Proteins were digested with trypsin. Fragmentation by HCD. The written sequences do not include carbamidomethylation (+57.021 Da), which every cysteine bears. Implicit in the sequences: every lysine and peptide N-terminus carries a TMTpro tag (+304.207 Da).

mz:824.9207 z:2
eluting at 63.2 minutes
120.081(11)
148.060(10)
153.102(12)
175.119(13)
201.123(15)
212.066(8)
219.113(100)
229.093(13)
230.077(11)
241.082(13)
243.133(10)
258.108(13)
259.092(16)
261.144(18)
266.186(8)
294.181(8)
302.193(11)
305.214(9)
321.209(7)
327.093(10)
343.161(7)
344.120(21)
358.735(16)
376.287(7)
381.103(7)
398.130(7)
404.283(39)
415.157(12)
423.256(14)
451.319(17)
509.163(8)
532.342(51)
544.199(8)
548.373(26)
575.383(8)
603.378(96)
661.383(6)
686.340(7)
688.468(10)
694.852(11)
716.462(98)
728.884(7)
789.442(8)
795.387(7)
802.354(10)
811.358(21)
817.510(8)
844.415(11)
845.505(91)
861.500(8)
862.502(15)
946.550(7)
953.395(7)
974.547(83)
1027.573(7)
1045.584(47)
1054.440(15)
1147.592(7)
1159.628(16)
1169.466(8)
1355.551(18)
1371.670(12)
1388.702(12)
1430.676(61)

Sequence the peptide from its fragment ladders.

The precursor is at m/z 824.9207, its charge is 2+, and its neutral mass is 1647.827 Da.

b ladder, read from the N-terminal end, beginning with a proton (1.007):
b1 404.283: +403.276 = V with the terminal +304.21
b2 532.342: +128.059 = Q
b3 603.378: +71.036 = A
b4 716.462: +113.084 = L/I
b5 845.505: +129.043 = E
b6 974.547: +129.042 = E
b7 1045.584: +71.037 = A
b8 1159.628: +114.044 = N
b10 1388.702: +229.074 = a gap consistent with D + N
Step from the last b ion to MH+ less water: 242.12 = a gap consistent with E + L/I

Sequence with mass gaps: VQALEEAN[gap 229.074][gap 242.12]. I and L are not distinguished.

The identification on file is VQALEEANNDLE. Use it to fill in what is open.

The gap of 229.074 is ND, calculated 229.070.
The gap of 242.12 is LE, calculated 242.127.
The peptide's calculated mass is 1647.828 Da.

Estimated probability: 0.99
Annotation: 148.060 y1 | 229.093 int(NN) | 230.077 int(ND) | 241.082 int(EE-H2O) | 243.133 y2-H2O | 259.092 int(EE) | 261.144 y2 | 305.214 tag ion | 343.161 int(NDL) | 344.120 int(NND) | 376.287 a1 | 404.283 b1 | 415.157 int(ANND) | 532.342 b2 | 575.383 a3 | 603.378 b3 | 688.468 a4 | 716.462 b4 | 817.510 a5 | 845.505 b5 | 946.550 a6 | 974.547 b6 | 1027.573 b7-H2O | 1045.584 b7 | 1159.628 b8 | 1371.670 b10-NH3 | 1388.702 b10